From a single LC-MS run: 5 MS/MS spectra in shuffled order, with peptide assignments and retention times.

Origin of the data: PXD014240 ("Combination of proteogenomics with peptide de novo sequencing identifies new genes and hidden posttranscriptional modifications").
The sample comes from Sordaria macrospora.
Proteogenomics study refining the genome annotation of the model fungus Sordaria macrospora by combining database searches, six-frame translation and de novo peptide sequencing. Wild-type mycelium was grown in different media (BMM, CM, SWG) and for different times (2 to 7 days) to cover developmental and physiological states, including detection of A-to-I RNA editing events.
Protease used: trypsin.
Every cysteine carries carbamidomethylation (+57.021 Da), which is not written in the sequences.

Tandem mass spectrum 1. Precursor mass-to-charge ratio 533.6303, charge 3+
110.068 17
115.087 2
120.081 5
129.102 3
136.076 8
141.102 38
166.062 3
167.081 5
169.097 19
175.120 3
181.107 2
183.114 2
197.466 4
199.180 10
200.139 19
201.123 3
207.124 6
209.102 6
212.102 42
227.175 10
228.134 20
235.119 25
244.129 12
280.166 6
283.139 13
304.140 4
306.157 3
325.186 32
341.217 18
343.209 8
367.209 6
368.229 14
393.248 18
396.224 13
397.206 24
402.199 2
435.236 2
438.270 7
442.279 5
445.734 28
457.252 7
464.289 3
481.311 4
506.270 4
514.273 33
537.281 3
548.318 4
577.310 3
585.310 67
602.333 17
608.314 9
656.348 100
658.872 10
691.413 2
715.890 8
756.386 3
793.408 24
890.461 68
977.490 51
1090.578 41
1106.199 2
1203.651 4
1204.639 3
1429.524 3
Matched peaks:
656.348 → y7
890.461 → y9
585.310 → y6
977.490 → y10
212.102 → internal PN
1090.578 → y11
141.102 → a2
514.273 → y5
325.186 → internal PNL
445.734 → y9(2+)
235.119 → internal PH
793.408 → y8
397.206 → y8(2+)
228.134 → internal NL
169.097 → b2
200.139 → internal NL-CO
341.217 → internal NLI
110.068 → imm(H)
602.333 → y12(2+)
368.229 → a4
396.224 → b4
283.139 → b3
244.129 → y2
199.180 → internal LI-CO
658.872 → y13(2+)
227.175 → internal LI
715.890 → y14(2+)
438.270 → internal PNLI
457.252 → y4
209.102 → internal HA
207.124 → internal PH-CO
1203.651 → y12
537.281 → y11-NH3(2+)
201.123 → internal LS
306.157 → internal PHA
691.413 → b7-H2O
435.236 → internal LSPH
181.107 → internal HA-CO
183.114 → internal LS-H2O
Best match: APNLILSPHAAGGRPQ, almost certain, 99%
RT (min): 33.6

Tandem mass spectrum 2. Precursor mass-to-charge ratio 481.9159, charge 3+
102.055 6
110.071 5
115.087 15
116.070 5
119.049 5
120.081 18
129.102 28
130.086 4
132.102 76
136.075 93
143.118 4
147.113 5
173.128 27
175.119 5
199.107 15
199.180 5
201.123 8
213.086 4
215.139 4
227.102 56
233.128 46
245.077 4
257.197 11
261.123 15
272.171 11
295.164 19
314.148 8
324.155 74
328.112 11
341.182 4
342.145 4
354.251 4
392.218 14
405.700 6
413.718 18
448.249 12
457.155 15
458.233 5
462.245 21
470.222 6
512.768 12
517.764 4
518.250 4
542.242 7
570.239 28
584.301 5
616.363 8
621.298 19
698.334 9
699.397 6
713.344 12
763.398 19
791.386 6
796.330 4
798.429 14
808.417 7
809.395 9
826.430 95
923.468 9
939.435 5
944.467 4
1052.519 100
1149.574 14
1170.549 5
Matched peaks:
1052.519 → b9
826.430 → b7
136.075 → imm(Y)
132.102 → y1
324.155 → internal PEP
227.102 → internal PE
233.128 → internal PY-CO
129.102 → b2(2+)
570.239 → internal PDDEL
462.245 → b8(2+)
295.164 → y2
413.718 → b7(2+)
199.107 → internal PE-CO
261.123 → internal PY
457.155 → internal PDDE
798.429 → a7
392.218 → y3
1149.574 → b10
713.344 → b6
328.112 → internal PDD
257.197 → b2
809.395 → b7-NH3
808.417 → b7-H2O
102.055 → imm(E)
584.301 → b5
341.182 → internal KPD
517.764 → b9-H2O(2+)
213.086 → internal PD
354.251 → b3
518.250 → b9-NH3(2+)
245.077 → internal DE
Best match: KKPDDELPEPYL, almost certain, 99%
RT (min): 43.2

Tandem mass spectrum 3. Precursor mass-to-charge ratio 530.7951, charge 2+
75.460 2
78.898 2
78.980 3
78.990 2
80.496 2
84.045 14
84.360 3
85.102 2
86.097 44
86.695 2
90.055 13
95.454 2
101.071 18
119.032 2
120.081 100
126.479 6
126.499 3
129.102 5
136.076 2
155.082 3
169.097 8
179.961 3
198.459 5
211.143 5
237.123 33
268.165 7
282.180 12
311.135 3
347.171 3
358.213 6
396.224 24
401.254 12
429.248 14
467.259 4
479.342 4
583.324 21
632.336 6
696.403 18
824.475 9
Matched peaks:
120.081 → imm(F)
86.097 → imm(L/I)
237.123 → y2
396.224 → internal PGLQ
583.324 → b6
101.071 → imm(Q)
696.403 → b7
429.248 → b4
84.045 → imm(Q-NH3)
90.055 → y1
401.254 → a4
282.180 → b3
824.475 → b8
169.097 → b2
268.165 → internal PGL
632.336 → y6
358.213 → internal PLF
211.143 → internal PL
347.171 → y3-H2O
155.082 → internal PG
Best match: APLFPGLQFA, almost certain, 99%
RT (min): 97.1

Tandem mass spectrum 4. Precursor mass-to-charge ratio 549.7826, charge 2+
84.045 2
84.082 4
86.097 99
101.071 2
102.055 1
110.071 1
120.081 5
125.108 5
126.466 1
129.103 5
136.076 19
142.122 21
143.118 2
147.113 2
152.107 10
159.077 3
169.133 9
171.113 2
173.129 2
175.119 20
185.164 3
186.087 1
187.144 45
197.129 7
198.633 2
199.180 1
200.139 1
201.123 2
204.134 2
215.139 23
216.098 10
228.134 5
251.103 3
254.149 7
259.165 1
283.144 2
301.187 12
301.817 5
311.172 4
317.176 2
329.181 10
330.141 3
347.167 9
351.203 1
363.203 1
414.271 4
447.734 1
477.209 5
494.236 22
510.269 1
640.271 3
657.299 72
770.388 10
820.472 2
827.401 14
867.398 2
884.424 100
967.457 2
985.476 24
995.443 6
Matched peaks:
884.424 → y8
86.097 → imm(L/I)
657.299 → y5
187.144 → a2
985.476 → y9
215.139 → b2
494.236 → y4
175.119 → y1
136.076 → imm(Y)
827.401 → y7
301.187 → a4
770.388 → y6
329.181 → b4
216.098 → internal TGG
347.167 → y3
254.149 → b3-H2O
197.129 → b2-H2O
120.081 → imm(F)
228.134 → internal GGI
477.209 → y4-NH3
311.172 → b4-H2O
159.077 → internal TG
640.271 → y5-NH3
330.141 → y3-NH3
967.457 → y9-H2O
143.118 → internal GI-CO
867.398 → y8-NH3
171.113 → internal GI
Best match: LTGGIYFGDR, almost certain, 99%
RT (min): 43.1

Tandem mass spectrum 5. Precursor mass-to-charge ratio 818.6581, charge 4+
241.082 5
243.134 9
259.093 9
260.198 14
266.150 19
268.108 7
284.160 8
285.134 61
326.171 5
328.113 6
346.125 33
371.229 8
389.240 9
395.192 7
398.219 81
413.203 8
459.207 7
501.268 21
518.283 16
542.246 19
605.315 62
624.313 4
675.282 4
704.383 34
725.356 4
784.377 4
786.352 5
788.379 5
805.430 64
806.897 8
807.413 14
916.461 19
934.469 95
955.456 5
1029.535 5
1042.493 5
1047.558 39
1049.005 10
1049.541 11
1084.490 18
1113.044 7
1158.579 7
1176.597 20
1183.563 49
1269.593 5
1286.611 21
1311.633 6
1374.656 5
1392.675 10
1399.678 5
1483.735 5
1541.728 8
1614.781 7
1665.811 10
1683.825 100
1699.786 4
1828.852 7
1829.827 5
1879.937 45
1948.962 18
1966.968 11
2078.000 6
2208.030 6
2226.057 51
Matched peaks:
1683.825 → b15
934.469 → y8
398.219 → b3
805.430 → y7
605.315 → y5
285.134 → b2
1183.563 → b10
1879.937 → b17
1047.558 → y9
704.383 → y6
346.125 → internal SEE
1176.597 → y10
542.246 → internal PVSEE
916.461 → y17(2+)
266.150 → internal PVS-H2O
1084.490 → b9
1948.962 → b18-H2O
518.283 → y4
260.198 → y2
1966.968 → b18
1665.811 → b15-H2O
1392.675 → y12
243.134 → internal EI
259.093 → internal EE
389.240 → y3
1541.728 → b13
284.160 → internal PVS
806.897 → b14(2+)
371.229 → y3-H2O
413.203 → internal PVSE
459.207 → internal TEEV
1113.044 → b20(2+)
1158.579 → y10-H2O
328.113 → internal SEE-H2O
2208.030 → b20-NH3
2078.000 → b19-H2O
1042.493 → b28(3+)
1029.535 → y9-H2O
955.456 → b8
1374.656 → y12-H2O
241.082 → internal EE-H2O
725.356 → b6
624.313 → b5
Best match: FHLPETTEEVKETAAPVSEEIETVSEEIK, almost certain, 99%
RT (min): 74.0